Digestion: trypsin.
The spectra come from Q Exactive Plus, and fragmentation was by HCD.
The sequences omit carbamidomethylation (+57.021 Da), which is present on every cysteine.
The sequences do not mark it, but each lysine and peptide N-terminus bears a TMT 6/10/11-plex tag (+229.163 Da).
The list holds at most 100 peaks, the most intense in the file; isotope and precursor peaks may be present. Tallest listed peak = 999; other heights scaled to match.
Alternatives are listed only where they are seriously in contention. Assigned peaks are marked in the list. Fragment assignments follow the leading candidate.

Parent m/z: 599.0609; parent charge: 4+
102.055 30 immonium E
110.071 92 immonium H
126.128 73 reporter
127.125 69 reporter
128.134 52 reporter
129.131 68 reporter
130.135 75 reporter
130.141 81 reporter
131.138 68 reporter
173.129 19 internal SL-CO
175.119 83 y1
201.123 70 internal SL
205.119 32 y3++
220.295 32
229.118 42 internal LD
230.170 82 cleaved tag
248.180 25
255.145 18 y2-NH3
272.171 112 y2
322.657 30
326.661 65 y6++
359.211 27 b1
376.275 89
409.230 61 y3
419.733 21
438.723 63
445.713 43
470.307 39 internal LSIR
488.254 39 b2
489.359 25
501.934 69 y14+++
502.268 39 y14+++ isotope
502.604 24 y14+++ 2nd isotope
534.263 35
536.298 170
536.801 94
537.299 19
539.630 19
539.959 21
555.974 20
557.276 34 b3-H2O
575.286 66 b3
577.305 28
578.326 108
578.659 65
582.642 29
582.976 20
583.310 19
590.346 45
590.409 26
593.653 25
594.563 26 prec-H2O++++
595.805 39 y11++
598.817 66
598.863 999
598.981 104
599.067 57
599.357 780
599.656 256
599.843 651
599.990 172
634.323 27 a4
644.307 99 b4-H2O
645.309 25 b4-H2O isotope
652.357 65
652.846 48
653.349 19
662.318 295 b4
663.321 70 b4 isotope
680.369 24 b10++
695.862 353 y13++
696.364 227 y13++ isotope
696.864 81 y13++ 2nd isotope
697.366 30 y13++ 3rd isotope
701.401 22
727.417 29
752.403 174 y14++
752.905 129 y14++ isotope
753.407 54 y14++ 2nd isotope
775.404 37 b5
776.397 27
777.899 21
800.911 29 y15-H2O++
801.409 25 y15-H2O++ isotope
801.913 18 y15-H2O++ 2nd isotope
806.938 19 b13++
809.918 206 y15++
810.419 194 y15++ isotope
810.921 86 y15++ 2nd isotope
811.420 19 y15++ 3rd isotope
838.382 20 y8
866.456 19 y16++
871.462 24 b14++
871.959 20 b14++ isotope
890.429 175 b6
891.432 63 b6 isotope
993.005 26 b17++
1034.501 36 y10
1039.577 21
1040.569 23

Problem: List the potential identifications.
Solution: EESSLDLSIRPVGEGGEHPR (99%)